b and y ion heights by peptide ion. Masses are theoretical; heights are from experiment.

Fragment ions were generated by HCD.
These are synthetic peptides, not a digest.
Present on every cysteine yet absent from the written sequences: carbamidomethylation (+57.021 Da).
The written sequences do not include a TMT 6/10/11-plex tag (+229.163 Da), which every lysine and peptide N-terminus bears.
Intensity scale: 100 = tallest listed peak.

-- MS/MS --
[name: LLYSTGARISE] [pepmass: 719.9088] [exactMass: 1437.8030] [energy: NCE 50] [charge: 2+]
MZ Intensity Annotation
148.060 12.00 y1
235.092 17.00 y2
343.254 100.00 b1
348.177 1.00 y3
456.338 75.00 b2
504.278 3.00 y4
575.315 1.00 y5
619.402 25.00 b3
632.336 4.00 y6
706.434 13.00 b4
733.384 2.00 y7
807.481 3.00 b5
820.416 3.00 y8
864.503 7.00 b6
935.540 3.00 b7
983.479 2.00 y9
1096.563 2.00 y10

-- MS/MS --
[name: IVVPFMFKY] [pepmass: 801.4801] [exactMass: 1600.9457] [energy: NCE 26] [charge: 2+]
MZ Intensity Annotation
343.254 22.00 b1
442.323 20.00 b2
541.391 64.01 b3
686.407 5.00 y3
710.943 18.01 b8(2+)
817.448 4.00 y4
916.553 4.00 b6
1061.569 100.00 y6
1063.621 4.00 b7
1160.638 20.00 y7
1259.706 36.01 y8

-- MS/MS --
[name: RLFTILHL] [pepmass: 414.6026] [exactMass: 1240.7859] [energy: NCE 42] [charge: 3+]
MZ Intensity Annotation
132.102 14.00 y1
193.639 20.00 b1(2+)
250.181 6.00 b2(2+)
269.161 37.99 y2
323.716 18.99 b3(2+)
374.239 100.00 b4(2+)
382.245 3.00 y3
386.271 18.01 b1
430.781 45.00 b5(2+)
487.323 5.00 b6(2+)
499.355 5.00 b2
646.424 11.00 b3
747.471 52.98 b4
860.556 18.99 b5

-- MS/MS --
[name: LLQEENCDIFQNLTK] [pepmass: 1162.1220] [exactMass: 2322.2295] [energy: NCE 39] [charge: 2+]
MZ Intensity Annotation
343.254 100.00 b1
376.276 74.02 y1
456.338 79.00 b2
477.323 50.98 y2
584.397 45.00 b3
590.407 24.00 y3
704.450 28.00 y4
713.440 34.01 b4
832.509 12.00 y5
842.482 27.00 b5
956.525 15.00 b6
979.577 29.00 y6
1092.661 17.00 y7
1231.583 70.02 b8
1344.667 26.00 b9